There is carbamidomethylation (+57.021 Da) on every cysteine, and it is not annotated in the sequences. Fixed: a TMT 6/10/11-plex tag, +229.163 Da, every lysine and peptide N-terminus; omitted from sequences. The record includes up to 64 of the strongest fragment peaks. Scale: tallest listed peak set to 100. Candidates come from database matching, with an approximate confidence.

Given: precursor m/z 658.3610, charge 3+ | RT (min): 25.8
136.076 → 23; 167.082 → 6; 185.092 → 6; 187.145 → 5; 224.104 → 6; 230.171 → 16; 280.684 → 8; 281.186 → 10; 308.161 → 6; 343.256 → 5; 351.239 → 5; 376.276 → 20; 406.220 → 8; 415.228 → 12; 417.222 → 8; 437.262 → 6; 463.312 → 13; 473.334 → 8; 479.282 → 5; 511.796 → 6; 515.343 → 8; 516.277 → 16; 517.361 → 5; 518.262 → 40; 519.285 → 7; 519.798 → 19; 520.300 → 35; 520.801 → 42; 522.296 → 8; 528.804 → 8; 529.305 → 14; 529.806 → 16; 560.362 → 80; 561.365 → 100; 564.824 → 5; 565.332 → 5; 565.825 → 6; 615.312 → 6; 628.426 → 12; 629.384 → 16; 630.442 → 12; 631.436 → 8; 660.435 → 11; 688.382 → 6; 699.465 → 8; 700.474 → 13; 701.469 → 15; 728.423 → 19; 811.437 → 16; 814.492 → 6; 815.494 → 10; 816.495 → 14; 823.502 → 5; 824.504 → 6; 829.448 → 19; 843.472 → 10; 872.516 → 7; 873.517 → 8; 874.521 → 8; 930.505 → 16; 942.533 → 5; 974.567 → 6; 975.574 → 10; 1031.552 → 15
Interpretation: CQPLTITSDVLVQNR
Chance of being right: 99%
Modifications: only the fixed ones
Chemical formula: C81[13C]4H146N23[15N]O27S
Theoretical neutral mass: 1972.0615 Da
Share of listed intensity explained: 19%
Backbone bonds with an ion: 7 of 14
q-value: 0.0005
Organism: Chlamydomonas reinhardtii
Neutral mass: 1972.061 Da
Assigned peaks:
136.076 → 23 unknown; 167.082 → 6 unknown; 185.092 → 6 unknown; 187.145 → 5 unknown; 224.104 → 6 unknown; 230.171 → 16 intact tag; 280.684 → 8 unknown; 281.186 → 10 unknown; 308.161 → 6 unknown; 343.256 → 5 unknown; 351.239 → 5 unknown; 376.276 → 20 unknown; 406.220 → 8 unknown; 415.228 → 12 unknown; 417.222 → 8 y3; 437.262 → 6 unknown; 463.312 → 13 unknown; 473.334 → 8 unknown; 479.282 → 5 unknown; 511.796 → 6 unknown; 515.343 → 8 unknown; 516.277 → 16 y9 2+; 517.361 → 5 unknown; 518.262 → 40 b2; 519.285 → 7 unknown; 519.798 → 19 unknown; 520.300 → 35 unknown; 520.801 → 42 unknown; 522.296 → 8 unknown; 528.804 → 8 unknown; 529.305 → 14 unknown; 529.806 → 16 unknown; 560.362 → 80 unknown; 561.365 → 100 unknown; 564.824 → 5 unknown; 565.332 → 5 unknown; 565.825 → 6 unknown; 615.312 → 6 b3; 628.426 → 12 unknown; 629.384 → 16 unknown; 630.442 → 12 unknown; 631.436 → 8 unknown; 660.435 → 11 unknown; 688.382 → 6 unknown; 699.465 → 8 unknown; 700.474 → 13 unknown; 701.469 → 15 unknown; 728.423 → 19 unknown; 811.437 → 16 b5-H2O; 814.492 → 6 unknown; 815.494 → 10 unknown; 816.495 → 14 unknown; 823.502 → 5 unknown; 824.504 → 6 unknown; 829.448 → 19 b5; 843.472 → 10 y7; 872.516 → 7 unknown; 873.517 → 8 unknown; 874.521 → 8 unknown; 930.505 → 16 y8; 942.533 → 5 b6; 974.567 → 6 unknown; 975.574 → 10 unknown; 1031.552 → 15 y9

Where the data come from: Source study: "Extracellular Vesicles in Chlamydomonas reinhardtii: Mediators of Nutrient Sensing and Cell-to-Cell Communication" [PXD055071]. The sample comes from Chlamydomonas reinhardtii. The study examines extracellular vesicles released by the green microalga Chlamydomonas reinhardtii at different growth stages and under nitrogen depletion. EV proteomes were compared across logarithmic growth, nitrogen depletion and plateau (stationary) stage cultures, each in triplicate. Sample conditions: material: extracellular vesicles from culture medium. The digest was prepared with trypsin. How were the spectra acquired? On Orbitrap Fusion, using HCD.